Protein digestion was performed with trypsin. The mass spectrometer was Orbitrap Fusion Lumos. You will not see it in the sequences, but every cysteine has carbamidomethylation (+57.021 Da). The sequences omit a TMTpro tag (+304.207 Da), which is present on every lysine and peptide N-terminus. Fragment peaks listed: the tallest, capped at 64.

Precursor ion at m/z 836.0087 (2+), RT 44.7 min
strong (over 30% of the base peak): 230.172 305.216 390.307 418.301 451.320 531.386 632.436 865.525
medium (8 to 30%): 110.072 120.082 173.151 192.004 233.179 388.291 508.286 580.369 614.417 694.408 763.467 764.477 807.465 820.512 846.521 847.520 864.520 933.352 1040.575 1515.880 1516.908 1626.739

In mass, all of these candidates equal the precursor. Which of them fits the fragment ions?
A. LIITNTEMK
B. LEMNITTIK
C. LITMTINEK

Candidate C, LITMTINEK. Totals of matched b and y ions: 3 for A, 2 for B and 8 for C.

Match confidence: 99%
Annotated peaks: b1+ = 418.301 | whole tag = 305.216 | a1+ = 390.307 | b2+ = 531.386 | y1+ = 451.320 | b3+ = 632.436 | y3+ = 694.408 | b5+ = 864.520 | b4+ = 763.467 | y2+ = 580.369 | b3-H2O+ = 614.417 | b5-H2O+ = 846.521